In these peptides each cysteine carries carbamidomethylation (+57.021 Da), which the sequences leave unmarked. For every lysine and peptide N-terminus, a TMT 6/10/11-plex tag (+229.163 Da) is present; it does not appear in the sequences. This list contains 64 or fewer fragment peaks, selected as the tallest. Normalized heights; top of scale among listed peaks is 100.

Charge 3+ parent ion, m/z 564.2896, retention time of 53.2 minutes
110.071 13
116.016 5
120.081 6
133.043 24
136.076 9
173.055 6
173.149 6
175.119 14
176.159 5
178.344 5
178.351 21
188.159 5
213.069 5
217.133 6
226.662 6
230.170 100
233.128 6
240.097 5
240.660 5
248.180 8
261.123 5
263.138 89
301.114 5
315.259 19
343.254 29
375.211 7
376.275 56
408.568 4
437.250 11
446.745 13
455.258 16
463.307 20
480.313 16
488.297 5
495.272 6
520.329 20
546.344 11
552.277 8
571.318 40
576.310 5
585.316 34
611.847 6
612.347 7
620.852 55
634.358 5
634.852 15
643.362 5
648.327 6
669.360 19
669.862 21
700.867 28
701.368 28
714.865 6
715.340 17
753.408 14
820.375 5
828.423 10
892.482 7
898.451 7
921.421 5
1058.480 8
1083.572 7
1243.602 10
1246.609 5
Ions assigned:
| m/z | ion |
|---|---|
| 263.138 | y2 |
| 343.254 | b1 |
| 480.313 | b2 |
| 240.660 | b2++ |
| 753.408 | b5 |
| 455.258 | b6++ |
| 585.316 | b8++ |
| 634.852 | b9++ |
| 714.865 | b10++ |
| 921.421 | y7-NH3 |
| 892.482 | b6-NH3 |
| 446.745 | b6-NH3++ |
| 495.272 | b7-NH3++ |
| 576.310 | b8-H2O++ |
| 315.259 | a1 |
| 110.071 | immonium H |
| 120.081 | immonium F |
| 133.043 | immonium C(cam) |
| 136.076 | immonium Y |
| 230.170 | tag ion |
Best candidate: IHTGDRPYVCPF
ID confidence: 99%
Theoretical neutral mass: 1689.8500 Da
Error: -1.8 ppm
Intensity explained: 44%
Order taken from the database: T3-D5, P7-Y8, P11-F12

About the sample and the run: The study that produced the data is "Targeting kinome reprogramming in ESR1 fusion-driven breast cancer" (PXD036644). The study's record names Homo sapiens and Mus musculus. Conditions of this sample: material: patient-derived xenograft tumor; clinical group: ER-positive breast cancer; fraction: 04. Protease used: trypsin. Which instrument and fragmentation? LTQ Orbitrap and HCD.